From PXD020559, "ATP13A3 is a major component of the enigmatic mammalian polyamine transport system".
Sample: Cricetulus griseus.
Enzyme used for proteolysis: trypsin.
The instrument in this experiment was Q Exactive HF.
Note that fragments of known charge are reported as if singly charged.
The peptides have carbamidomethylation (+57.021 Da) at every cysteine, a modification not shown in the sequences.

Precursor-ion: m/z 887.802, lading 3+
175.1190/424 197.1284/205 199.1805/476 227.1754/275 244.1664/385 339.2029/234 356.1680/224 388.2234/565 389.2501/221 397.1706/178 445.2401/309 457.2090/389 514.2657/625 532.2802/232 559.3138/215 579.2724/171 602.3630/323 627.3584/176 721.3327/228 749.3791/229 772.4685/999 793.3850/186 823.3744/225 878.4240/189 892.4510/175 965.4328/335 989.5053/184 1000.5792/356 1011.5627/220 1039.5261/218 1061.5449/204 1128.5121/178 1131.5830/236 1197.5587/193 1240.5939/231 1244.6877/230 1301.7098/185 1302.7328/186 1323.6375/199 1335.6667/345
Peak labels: 175.1190 is y1, 389.2501 is y3, 602.3630 is y5, 772.4685 is y7, 1000.5792 is y9, 1301.7098 is y12, 227.1754 is b2, 199.1805 is a2
First choice: LIYADKQEVQGDGPFLDGINVTIR
Confidence: probable
PTMs: none
Formula: C119H189N31O38
Calculated monoisotopic mass: 2660.3810 Da
Explained intensity: 29%
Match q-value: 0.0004
Precursor neutral mass: 2660.384 Da
Stretches of unproven order: Y3-D12, G13-F15, L16-D17, G18-I19, N20-V21, T22-I23